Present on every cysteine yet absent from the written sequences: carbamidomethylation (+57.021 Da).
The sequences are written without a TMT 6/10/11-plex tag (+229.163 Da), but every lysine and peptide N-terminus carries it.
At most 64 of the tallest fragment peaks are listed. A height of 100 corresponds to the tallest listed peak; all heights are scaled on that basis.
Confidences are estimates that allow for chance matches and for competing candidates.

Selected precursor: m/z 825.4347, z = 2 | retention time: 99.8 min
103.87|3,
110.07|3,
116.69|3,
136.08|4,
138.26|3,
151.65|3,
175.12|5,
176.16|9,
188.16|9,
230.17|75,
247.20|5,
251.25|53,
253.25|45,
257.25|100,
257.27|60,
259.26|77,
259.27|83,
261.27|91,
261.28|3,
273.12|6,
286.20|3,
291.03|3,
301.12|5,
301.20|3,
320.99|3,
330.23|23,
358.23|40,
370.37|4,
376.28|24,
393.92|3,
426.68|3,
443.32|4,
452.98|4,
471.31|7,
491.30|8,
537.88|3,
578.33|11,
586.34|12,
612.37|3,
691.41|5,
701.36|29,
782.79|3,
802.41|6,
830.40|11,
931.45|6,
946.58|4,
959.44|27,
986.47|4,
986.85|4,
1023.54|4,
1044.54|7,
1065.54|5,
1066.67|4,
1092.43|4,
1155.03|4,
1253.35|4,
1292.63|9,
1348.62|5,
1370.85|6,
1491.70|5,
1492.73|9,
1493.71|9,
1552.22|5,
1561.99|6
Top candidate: QLDDEELSDK
Match confidence: 99%
Also possible: none in contention
Modified residues: only the fixed ones; Calculated monoisotopic mass: 1648.8561 Da; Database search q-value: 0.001; From protein: Programmed cell death 6-interacting protein (MGAL_10B068196, A0A8B6D9E3); Protein positions: 460-469; Organism: Mytilus galloprovincialis
Peak annotations:
230.17	intact tag
358.23	b1
701.36	b4
959.44	b6
376.28	y1
330.23	a1
586.34	b3
578.33	y3
830.40	b5
1292.63	y9
491.30	y2
471.31	b2
802.41	a5
931.45	a6
691.41	y4
443.32	a2

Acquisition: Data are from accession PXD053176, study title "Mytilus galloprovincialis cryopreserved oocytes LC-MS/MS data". The sample derives from Mytilus galloprovincialis. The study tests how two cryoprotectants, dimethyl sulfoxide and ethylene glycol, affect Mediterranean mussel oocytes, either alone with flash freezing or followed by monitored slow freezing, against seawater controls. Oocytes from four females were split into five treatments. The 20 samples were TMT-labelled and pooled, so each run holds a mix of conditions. Cleavage enzyme: trypsin. Instrument = LTQ Orbitrap Elite.